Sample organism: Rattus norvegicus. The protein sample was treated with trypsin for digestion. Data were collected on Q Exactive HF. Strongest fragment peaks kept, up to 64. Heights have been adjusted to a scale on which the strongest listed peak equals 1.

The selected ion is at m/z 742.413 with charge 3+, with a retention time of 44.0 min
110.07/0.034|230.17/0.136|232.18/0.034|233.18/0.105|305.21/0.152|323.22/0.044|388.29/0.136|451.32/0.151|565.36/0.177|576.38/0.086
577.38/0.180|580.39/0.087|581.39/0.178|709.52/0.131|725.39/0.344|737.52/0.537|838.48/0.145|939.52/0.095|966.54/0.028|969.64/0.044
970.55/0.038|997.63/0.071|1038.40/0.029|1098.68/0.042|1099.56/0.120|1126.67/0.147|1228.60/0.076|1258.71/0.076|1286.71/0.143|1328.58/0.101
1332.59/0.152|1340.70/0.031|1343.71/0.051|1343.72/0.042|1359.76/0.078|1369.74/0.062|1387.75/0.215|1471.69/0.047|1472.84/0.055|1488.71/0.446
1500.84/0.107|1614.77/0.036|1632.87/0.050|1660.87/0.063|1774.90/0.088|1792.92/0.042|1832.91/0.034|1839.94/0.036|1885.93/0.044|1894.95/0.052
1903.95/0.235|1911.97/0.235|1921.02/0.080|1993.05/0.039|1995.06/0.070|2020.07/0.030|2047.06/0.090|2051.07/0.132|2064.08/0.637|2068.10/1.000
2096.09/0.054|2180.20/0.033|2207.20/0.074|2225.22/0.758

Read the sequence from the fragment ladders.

Precursor m/z 742.413, charge 3+, neutral mass 2224.217 Da.

y series read C-terminus first; origin at water plus a proton (19.018):
y1 451.32: +432.30 = K(+304.21)
y2 565.36: +114.04 = N
y3 725.39: +160.03 = C(+57.02)
y4 838.48: +113.09 = L/I
y5 939.52: +101.04 = T
y6 1099.56: +160.04 = C(+57.02)
y7 1228.60: +129.04 = E
y9 1488.71: +260.11 = a gap, perhaps L/I + M(+15.99), or P + Y
Delta mass, final y ion to intact peptide (MH+): 736.51 = K(+304.21) with the terminal +304.21

b ladder from the N-terminus, baseline proton = 1.007:
b1 737.52: +736.51 = K(+304.21) with the terminal +304.21
b3 997.63: +260.11 = a gap, perhaps L/I + M(+15.99), or P + Y
b4 1126.67: +129.04 = E
b5 1286.71: +160.04 = C(+57.02)
b6 1387.75: +101.04 = T
b7 1500.84: +113.09 = L/I
b8 1660.87: +160.03 = C(+57.02)
b9 1774.90: +114.03 = N
Final b -> MH+ less water: 432.31 = K(+304.21)

Partial sequence: [TMTpro]-K[TMTpro]<260.11>EC[Carbamidomethyl]TLC[Carbamidomethyl]NK[TMTpro]. L stands for leucine or isoleucine, which have the same mass.

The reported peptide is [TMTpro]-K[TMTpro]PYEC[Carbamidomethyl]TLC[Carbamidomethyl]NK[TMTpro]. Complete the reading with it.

260.11: PY, 260.116 by calculation
The whole peptide comes to 2224.217 Da, against 2224.217 measured.

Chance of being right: 0.99
Labelled peaks: 2225.22 = p, 737.52 = b1, 1488.71 = y9, 725.39 = y3, 1387.75 = b6, 565.36 = y2, 305.21 = whole tag, 451.32 = y1, 1126.67 = b4, 838.48 = y4, 1286.71 = b5, 709.52 = a1, 1099.56 = y6, 1500.84 = b7, 939.52 = y5, 1774.90 = b9, 1359.76 = a6, 1228.60 = y7, 1258.71 = a5, 997.63 = b3, 1660.87 = b8, 1369.74 = b6-H2O, 1472.84 = a7, 1632.87 = a8, 1471.69 = y9-NH3, 969.64 = a3, 1098.68 = a4